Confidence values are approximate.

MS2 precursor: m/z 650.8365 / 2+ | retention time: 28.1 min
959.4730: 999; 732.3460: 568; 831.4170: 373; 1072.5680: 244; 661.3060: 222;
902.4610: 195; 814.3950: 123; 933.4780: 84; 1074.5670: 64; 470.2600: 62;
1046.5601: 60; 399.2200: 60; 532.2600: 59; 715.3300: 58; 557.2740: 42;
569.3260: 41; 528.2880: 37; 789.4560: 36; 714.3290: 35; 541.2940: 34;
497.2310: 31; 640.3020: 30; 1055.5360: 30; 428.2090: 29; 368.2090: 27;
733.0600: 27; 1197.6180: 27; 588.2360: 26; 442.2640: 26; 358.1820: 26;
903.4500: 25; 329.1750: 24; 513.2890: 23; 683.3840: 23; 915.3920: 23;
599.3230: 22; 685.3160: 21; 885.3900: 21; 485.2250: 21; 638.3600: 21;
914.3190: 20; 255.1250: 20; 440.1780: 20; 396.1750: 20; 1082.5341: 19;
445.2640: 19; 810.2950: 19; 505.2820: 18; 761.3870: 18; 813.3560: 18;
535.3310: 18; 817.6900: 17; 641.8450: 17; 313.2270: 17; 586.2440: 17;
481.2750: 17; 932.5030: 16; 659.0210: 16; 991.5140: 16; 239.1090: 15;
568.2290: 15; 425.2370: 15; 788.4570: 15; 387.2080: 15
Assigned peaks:
- b4, 399.22
- int. VAEQ, 428.21
- a5, 442.26
- b5, 470.26
- y4, 532.26
- b6, 569.33
- precursor-H2O++, 641.85
- y5, 661.31
- y6-H2O, 714.33
- y6-NH3, 715.33
- y6, 732.35
- y7-NH3, 814.40
- y7, 831.42
- y8, 902.46
- y9, 959.47
- y10-NH3, 1055.54
- y10, 1072.57
Ranked matches:
#1 DLLGAVAEQQEK (99%)
Monoisotopic mass: 1299.6670 Da
Mass error: -6.6 ppm
Bond coverage: 7 of 11
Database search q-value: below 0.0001
Species: Periconia digitata
Residues the ladder does not order: D1-L2, Q9-K12

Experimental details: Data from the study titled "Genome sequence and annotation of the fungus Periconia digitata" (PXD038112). Taxonomy: Periconia digitata. Recorded for this sample: strain: Y3 (CNCM I-4278); material: mycelium. Digestion: trypsin. MS instrument: timsTOF Pro.